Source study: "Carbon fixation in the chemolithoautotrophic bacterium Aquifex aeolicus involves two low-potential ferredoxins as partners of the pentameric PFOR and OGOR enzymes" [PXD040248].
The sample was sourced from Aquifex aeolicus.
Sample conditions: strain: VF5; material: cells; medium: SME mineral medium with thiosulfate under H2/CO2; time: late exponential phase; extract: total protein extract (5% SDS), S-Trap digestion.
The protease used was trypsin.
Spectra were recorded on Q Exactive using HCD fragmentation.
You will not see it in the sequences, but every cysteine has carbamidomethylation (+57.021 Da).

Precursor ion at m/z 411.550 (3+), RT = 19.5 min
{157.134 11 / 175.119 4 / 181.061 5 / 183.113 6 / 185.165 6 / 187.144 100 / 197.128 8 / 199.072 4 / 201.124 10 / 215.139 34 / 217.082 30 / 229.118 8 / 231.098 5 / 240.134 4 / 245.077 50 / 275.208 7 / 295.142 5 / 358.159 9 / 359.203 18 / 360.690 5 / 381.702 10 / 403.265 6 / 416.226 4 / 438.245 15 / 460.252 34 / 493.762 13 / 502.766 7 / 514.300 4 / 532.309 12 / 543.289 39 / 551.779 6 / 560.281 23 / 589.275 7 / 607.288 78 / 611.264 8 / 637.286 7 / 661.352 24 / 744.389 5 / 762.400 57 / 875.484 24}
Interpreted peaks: {"y2+ +KK": 275.208, "y3+ +Q": 403.265, "y4+ +E": 532.309, "y5+ +E": 661.352, "y6+ +T": 762.400, "y6++": 381.702, "y7+ +L": 875.484, "y7++": 438.245, "y8++ +E": 502.766, "y9++ +D": 560.281, "b2+ +ID": 229.118, "b3+ +E": 358.159, "y4-H2O+": 514.300, "y6-H2O+": 744.389, "y8-H2O++": 493.762, "a2+": 201.124}
Candidate sequences: {"IDELTEEQKK": "99%"}
Mods: none
Molecular formula: C52H89N13O21
Intensity explained: 33%
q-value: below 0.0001
Protein match: Adenosylhomocysteinase (ahcY, O67240)
Observed mass: 1231.628 Da
Stretches of unproven order: none